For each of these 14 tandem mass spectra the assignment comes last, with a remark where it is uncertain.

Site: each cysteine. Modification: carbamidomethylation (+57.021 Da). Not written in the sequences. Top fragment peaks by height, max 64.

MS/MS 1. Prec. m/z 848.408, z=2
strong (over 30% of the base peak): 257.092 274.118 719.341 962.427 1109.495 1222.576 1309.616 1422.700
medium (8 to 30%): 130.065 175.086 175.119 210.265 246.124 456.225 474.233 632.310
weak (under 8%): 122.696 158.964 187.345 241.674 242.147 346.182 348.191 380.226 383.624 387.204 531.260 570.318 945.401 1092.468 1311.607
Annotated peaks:
175.119 y1
346.182 y3
531.260 y5
632.310 y6
719.341 y7
962.427 y9
1109.495 y10
1222.576 y11
1309.616 y12
1422.700 y13
274.118 b2
387.204 b3
474.233 b4
945.401 y9-NH3
1092.468 y10-NH3
456.225 b4-H2O
246.124 a2
348.191 int. SLF
Likeliest peptide: AW[Oxidation]ISLFNESTNAGNR
Confidence: leaning, 75%
Not ruled out: another sequence or form [doubtful, 25%]

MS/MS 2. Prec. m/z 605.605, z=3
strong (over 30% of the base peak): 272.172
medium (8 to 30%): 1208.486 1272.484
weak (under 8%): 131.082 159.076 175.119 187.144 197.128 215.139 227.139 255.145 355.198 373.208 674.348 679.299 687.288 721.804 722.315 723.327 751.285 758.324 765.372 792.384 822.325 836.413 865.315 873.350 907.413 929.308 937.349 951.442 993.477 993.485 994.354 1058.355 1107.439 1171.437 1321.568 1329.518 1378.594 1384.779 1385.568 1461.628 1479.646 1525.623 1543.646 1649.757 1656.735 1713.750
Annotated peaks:
175.119 y1
272.172 y2
751.285 y6
822.325 y7
937.349 y8
1329.518 y11
721.804 y12^2
1656.735 y14
1713.750 y15
159.076 b2
373.208 b4
765.372 b7
993.485 b9
1543.646 b14
255.145 y2-NH3
687.288 y6-CH4SO
758.324 y7-CH4SO
873.350 y8-CH4SO
1479.646 y13-CH4SO
1649.757 y15-CH4SO
355.198 b4-H2O
1525.623 b14-H2O
131.082 a2
187.144 int. LT-CO
197.128 int. LT-H2O
215.139 int. LT
Likeliest peptide: TGLTLEQIDAM[Oxidation]GCDPR, carrying a sodium ion in place of a proton (+21.982 Da) at an undetermined site
Confidence: fairly confident, 90%

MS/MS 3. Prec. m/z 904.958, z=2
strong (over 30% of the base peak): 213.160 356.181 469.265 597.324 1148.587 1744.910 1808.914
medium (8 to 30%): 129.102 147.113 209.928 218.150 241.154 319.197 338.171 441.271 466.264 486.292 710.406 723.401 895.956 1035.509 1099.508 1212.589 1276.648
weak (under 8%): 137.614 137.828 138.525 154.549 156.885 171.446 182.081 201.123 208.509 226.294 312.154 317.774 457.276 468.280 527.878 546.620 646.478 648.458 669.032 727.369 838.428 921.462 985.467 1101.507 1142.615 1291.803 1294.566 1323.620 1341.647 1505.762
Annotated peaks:
147.113 y1
218.150 y2
319.197 y3
466.264 y4
723.401 y6
838.428 y7
985.467 y8
1099.508 y9
1212.589 y10
727.369 y12^2
241.154 b2
356.181 b3
469.265 b4
597.324 b5
710.406 b6
129.102 y1-H2O
201.123 y2-NH3
921.462 y8-CH4SO
1035.509 y9-CH4SO
1148.587 y10-CH4SO
1276.648 y11-CH4SO
1323.620 y11-NH3
338.171 b3-H2O
213.160 a2
441.271 a4
895.956 p-H2O^2
1808.914 p
Likeliest peptide: [Delta:H(2)C(2)]-ITDLQLNM[Oxidation]DKEFTAK
Confidence: fairly confident, 90%
Modifications: an acetaldehyde adduct on the N-terminus and oxidation on M8

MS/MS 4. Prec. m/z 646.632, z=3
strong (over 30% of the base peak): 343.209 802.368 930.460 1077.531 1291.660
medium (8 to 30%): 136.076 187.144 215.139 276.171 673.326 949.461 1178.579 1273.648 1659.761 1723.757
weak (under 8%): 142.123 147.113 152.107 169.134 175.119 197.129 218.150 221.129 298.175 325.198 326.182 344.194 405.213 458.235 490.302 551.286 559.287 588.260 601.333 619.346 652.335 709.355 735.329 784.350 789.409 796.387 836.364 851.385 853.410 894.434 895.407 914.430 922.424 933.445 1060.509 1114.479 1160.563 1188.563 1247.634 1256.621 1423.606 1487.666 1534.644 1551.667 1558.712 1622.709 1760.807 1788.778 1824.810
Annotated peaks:
147.113 y1
218.150 y2
551.286 y5
652.335 y6
709.355 y7
796.387 y8
853.410 y9
1423.606 y14
1551.667 y15
1622.709 y16
1723.757 y17
1824.810 y18
215.139 b2
851.385 b8
922.424 b9
789.409 y9-CH4SO
1487.666 y15-CH4SO
1534.644 y15-NH3
1558.712 y16-CH4SO
1659.761 y17-CH4SO
1760.807 y18-CH4SO
197.129 b2-H2O
298.175 b3-H2O
187.144 a2
894.434 a9
136.076 Imm-Y
Likeliest peptide: LTTAQQEGAYGSGTSM[Oxidation]VAK + a sodium ion in place of a proton (+21.982 Da) (site open)
Confidence: fairly confident, 90%

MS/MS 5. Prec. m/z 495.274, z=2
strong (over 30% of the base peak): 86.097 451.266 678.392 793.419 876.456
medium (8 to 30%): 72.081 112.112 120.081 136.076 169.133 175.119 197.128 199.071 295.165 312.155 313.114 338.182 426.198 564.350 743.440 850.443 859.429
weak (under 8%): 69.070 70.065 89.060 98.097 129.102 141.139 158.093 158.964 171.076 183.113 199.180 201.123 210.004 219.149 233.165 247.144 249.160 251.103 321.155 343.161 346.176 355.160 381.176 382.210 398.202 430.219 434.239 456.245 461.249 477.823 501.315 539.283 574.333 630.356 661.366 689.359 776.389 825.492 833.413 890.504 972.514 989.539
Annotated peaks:
175.119 y1
338.182 y2
451.266 y3
564.350 y4
678.392 y5
793.419 y6
850.443 y7
197.128 b2
312.155 b3
426.198 b4
539.283 b5
158.093 y1-NH3
321.155 y2-NH3
434.239 y3-NH3
661.366 y5-NH3
776.389 y6-NH3
833.413 y7-NH3
112.112 a1
169.133 a2
398.202 a4
989.539 p
343.161 int. DNI
456.245 int. DNIL
86.097 Imm-L/I
136.076 Imm-Y
Likeliest peptide: [Delta:H(2)C(2)]-IGDNILYR
Confidence: fairly confident, 85%
Not ruled out: another sequence or form [doubtful, 15%]
Modifications: an acetaldehyde adduct on the N-terminus

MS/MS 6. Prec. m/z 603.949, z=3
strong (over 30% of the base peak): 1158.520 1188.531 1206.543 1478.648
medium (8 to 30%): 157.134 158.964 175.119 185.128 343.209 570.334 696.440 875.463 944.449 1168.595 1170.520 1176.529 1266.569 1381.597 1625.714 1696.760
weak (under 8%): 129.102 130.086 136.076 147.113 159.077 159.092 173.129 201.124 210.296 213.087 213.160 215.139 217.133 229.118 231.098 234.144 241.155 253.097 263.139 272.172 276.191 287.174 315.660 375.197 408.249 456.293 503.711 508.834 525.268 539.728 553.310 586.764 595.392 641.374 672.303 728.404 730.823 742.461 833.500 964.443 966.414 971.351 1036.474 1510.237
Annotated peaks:
175.119 y1
272.172 y2
343.209 y3
456.293 y4
570.334 y5
641.374 y6
728.404 y7
1036.474 y10
1266.569 y12
1381.597 y13
1478.648 y14
1625.714 y15
1696.760 y16
185.128 b2
553.310 y5-NH3
730.823 y14-H2O^2
157.134 a2
159.077 int. SA
213.087 int. PD
231.098 int. TE
Likeliest peptide: IAFPDTEGNDSANIAPR with a sodium ion in place of a proton (+21.982 Da) (unlocalised)
Confidence: fairly confident, 90%

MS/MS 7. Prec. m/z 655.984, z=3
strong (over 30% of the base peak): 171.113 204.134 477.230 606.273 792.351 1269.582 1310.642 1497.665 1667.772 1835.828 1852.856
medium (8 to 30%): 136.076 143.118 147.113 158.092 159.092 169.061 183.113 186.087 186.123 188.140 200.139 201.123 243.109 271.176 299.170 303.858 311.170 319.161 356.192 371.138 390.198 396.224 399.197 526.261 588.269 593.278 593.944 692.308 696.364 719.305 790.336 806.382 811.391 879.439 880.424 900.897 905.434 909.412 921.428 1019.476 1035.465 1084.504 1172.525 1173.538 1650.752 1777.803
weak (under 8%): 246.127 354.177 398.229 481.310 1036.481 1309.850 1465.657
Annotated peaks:
147.113 y1
204.134 y2
319.161 y3
390.198 y4
477.230 y5
606.273 y6
792.351 y7
905.434 y8
1019.476 y9
1172.525 y10
1269.582 y11
1497.665 y13
1667.772 y15
1852.856 y17
171.113 b2
299.170 b3
356.192 b4
186.123 y2-H2O
1650.752 y15-NH3
1835.828 y17-NH3
143.118 a2
271.176 a3
158.092 int. GQ-CO
186.087 int. GQ
243.109 int. GQG
399.197 int. GLNN
159.092 Imm-W
Likeliest peptide: IGQGLNNPH[Oxidation]NLWESADGK
Confidence: tentative, 60%
Not ruled out: IGQGLNNP[Oxidation]HNLWESADGK [doubtful, 10%]; another sequence or form [doubtful, 30%]
The site of the modification is ambiguous.

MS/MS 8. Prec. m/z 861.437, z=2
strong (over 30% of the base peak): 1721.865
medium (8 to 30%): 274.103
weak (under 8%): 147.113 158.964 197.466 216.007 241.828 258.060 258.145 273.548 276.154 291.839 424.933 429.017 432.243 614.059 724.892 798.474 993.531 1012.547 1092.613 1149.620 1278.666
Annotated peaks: no ion series assigned
Likeliest peptide: unknown

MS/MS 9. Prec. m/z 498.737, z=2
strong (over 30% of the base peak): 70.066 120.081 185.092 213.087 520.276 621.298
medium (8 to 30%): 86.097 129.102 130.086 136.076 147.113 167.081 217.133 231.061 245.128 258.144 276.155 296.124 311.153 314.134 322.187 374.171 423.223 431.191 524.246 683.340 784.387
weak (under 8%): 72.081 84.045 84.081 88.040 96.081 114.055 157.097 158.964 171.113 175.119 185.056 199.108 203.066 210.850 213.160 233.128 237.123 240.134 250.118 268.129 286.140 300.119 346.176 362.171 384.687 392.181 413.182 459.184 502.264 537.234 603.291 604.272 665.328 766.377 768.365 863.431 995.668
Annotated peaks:
147.113 y1
276.155 y2
423.223 y3
520.276 y4
683.340 y5
784.387 y6
213.087 b2
314.134 b3
129.102 y1-H2O
130.086 y1-NH3
258.144 y2-H2O
502.264 y4-H2O
665.328 y5-H2O
766.377 y6-H2O
296.124 b3-H2O
459.184 b4-H2O
114.055 a1
185.092 a2
286.140 a3
217.133 int. PF-CO
245.128 int. PF
362.171 int. TYP
374.171 int. PFE
537.234 int. YPFE
70.066 Imm-P
84.045 Imm-E-H2O
84.081 Imm-K-NH3
88.040 Imm-D
120.081 Imm-F
136.076 Imm-Y
Likeliest peptide: [Delta:H(2)C(2)]-DATYPFEK
Confidence: leaning, 80%
Not ruled out: another sequence or form [doubtful, 20%]

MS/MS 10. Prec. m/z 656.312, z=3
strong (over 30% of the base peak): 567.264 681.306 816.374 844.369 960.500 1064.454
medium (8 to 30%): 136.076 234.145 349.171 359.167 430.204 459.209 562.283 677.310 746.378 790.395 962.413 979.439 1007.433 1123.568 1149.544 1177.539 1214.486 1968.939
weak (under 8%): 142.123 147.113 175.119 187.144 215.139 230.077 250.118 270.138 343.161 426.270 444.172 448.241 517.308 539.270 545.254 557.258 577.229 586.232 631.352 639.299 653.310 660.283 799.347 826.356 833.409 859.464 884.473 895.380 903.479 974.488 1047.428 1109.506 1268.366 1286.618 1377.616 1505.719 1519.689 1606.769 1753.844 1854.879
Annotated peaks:
147.113 y1
234.145 y2
349.171 y3
448.241 y4
562.283 y5
677.310 y6
790.395 y7
903.479 y8
960.500 y9
1123.568 y10
1286.618 y11
359.167 b3
430.204 b4
567.264 b5
681.306 b6
844.369 b7
1007.433 b8
1064.454 b9
1177.539 b10
1519.689 b13
545.254 y5-NH3
660.283 y6-NH3
826.356 b7-H2O
1047.428 b9-NH3
539.270 a5
653.310 a6
816.374 a7
979.439 a8
1149.544 a10
230.077 int. N[Deamidated]N
343.161 int. LN[Deamidated]N
444.172 int. N[Deamidated]NVD
136.076 Imm-Y
Likeliest peptide: RSDAHNYYGILN[Deamidated]NVDSK
Confidence: fairly confident, 95%
Modifications: deamidation on N12

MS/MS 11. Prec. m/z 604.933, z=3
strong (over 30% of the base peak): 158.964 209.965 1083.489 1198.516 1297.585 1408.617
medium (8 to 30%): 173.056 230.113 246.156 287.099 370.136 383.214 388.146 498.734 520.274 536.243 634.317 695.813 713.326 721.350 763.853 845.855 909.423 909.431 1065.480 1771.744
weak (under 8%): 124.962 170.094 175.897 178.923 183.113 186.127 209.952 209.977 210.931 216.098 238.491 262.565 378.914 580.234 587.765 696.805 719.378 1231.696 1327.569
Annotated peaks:
246.156 y2
383.214 y3
520.274 y4
634.317 y5
721.350 y6
909.431 y8
498.734 y9^2
1083.489 y10
1198.516 y11
1297.585 y12
713.326 y13^2
763.853 y14^2
173.056 b2
287.099 b3
388.146 b4
1065.480 y10-H2O
1408.617 y13-NH3
370.136 b4-H2O
216.098 int. NT
230.113 int. TQ
Likeliest peptide: N[Deamidated]GNTQVDSSSTSNHHAR
Confidence: fairly confident, 95%
Modifications: deamidation on N1

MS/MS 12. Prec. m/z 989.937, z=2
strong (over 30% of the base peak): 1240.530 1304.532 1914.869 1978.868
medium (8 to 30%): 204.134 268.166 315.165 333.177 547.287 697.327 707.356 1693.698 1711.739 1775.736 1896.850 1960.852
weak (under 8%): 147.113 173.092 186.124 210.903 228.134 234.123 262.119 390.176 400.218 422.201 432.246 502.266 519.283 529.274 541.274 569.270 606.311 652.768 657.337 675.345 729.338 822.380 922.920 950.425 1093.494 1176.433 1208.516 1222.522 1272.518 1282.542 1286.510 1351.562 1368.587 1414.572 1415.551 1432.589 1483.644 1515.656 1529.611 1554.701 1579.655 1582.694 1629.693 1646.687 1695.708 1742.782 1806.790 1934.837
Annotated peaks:
147.113 y1
204.134 y2
333.177 y3
432.246 y4
519.283 y5
606.311 y6
707.356 y7
822.380 y8
1304.532 y12
652.768 y12^2
1432.589 y13
1579.655 y14
1693.698 y15
1806.790 y16
173.092 b2
400.218 b4
547.287 b5
675.345 b6
1272.518 b11
1646.687 b15
1775.736 b16
186.124 y2-H2O
315.165 y3-H2O
1240.530 y12-CH4SO
1286.510 y12-H2O
1368.587 y13-CH4SO
1414.572 y13-H2O
1415.551 y13-NH3
1515.656 y14-CH4SO
1629.693 y15-CH4SO
1742.782 y16-CH4SO
268.166 b3-H2O
529.274 b5-H2O
657.337 b6-H2O
1093.494 b10-CH4SO
1208.516 b11-CH4SO
1529.611 b14-H2O
1582.694 b15-CH4SO
1711.739 b16-CH4SO
1978.868 p
390.176 int. NFQ
Likeliest peptide: ATINFQPTM[Oxidation]DDTSSVEGK and a sodium ion in place of a proton (+21.982 Da), position not fixed by the fragments
Confidence: fairly confident, 85%
Not ruled out: another sequence or form [doubtful, 15%]

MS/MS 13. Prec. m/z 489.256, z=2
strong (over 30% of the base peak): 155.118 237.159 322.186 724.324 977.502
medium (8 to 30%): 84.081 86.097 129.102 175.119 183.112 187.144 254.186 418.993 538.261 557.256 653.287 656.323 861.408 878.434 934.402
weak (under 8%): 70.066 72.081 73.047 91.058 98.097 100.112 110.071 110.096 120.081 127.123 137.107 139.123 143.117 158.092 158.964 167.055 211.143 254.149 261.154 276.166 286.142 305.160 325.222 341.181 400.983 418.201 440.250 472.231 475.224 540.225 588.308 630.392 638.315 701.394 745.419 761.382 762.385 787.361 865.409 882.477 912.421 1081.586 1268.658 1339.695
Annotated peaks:
175.119 y1
322.186 y2
538.261 y4
653.287 y5
724.324 y6
254.186 b2
325.222 b3
440.250 b4
656.323 b6
158.092 y1-NH3
305.160 y2-NH3
418.201 y7-NH3^2
237.159 b2-NH3
638.315 b6-H2O
98.097 a1
977.502 p
72.081 Imm-V
84.081 Imm-K-NH3
120.081 Imm-F
Likeliest peptide: [Delta:H(2)C(2)]-VKADTDFR
Confidence: tentative, 45%
Not ruled out: another sequence or form [tentative, 55%]

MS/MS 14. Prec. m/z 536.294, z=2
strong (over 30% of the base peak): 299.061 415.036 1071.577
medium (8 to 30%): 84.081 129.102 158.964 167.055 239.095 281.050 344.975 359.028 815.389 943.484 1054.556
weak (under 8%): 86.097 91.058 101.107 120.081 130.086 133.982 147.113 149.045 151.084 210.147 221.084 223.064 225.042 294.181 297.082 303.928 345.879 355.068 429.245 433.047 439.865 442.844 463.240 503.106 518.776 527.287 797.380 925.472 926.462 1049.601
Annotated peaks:
147.113 y1
294.181 y2
815.389 y6
943.484 y7
925.472 b7
463.240 b7^2
129.102 y1-H2O
130.086 y1-NH3
797.380 y6-H2O
926.462 y7-NH3
101.107 a1
527.287 p-H2O^2
1071.577 p
84.081 Imm-K-NH3
86.097 Imm-L/I
120.081 Imm-F
Likeliest peptide: KKQEEIFK with a sodium ion in place of a proton (+21.982 Da); the site is not settled
Confidence: tentative, 40%
Not ruled out: another sequence or form [tentative, 60%]

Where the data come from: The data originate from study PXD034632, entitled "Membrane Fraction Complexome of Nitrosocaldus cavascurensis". Sample: Candidatus Nitrosocaldus cavascurensis. The study investigates the subunit composition of the archaeal ammonia monooxygenase (AMO) complex using blue-native PAGE complexome profiling of membrane protein complexes. This dataset covers the thermophilic ammonia-oxidizing archaeon Nitrosocaldus cavascurensis, grown as a bioreactor batch culture; selected gel bands from one membrane preparation were analysed by mass spectrometry. The protease here was trypsin. The data come from Q Exactive HF. Processing: isotope clusters collapsed and converted to charge 1; other peaks left as measured.